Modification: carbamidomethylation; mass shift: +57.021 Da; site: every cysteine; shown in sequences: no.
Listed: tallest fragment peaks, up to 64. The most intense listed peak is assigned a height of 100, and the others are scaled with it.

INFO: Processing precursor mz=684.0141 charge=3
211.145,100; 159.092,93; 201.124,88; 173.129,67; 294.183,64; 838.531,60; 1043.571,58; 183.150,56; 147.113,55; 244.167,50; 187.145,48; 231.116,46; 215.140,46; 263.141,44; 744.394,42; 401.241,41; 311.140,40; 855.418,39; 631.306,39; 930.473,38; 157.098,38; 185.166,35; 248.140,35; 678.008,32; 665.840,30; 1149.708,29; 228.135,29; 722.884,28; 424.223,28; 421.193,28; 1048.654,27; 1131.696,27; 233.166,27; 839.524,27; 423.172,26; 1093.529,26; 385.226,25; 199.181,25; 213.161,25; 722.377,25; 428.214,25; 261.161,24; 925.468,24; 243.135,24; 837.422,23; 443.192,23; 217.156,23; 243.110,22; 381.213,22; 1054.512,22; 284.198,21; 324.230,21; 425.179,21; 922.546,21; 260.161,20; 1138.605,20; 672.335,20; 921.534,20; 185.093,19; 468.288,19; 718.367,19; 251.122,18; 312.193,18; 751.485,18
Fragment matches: 147.113 y1 +K; 718.367 y6; 855.418 y7 +H; 428.214 y7²⁺; 665.840 y11²⁺; 722.377 y12²⁺ +L; 837.422 y14²⁺ +TE; 201.124 y2-NH3; 248.140 a2; 678.008 precursor-H2O³⁺; 722.884 y12²⁺ iso1
Suggested sequence: QFTTELFNTLHEEELAK
Conf.: probable, 90%
Close rivals: none
Mods: none
Formula: C92H140N22O31
Calculated monoisotopic mass: 2049.0055 Da
Mass error: +7.3 ppm
Share of listed intensity explained: 18%
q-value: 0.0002
Species: Nematostella vectensis
Measured neutral mass: 2049.020 Da

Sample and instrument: The sample analysed here came from Nematostella vectensis. Three female polyps per tube frozen in liquid nitrogen, lysed in 8 M urea/400 mM ammonium bicarbonate, centrifuged, BCA assay; 10 µg protein analysed by LC-MS/MS on Q Exactive Plus, label-free quantification, technical triplicates. Proteins were subjected to digestion with trypsin. Which fragmentation method? HCD.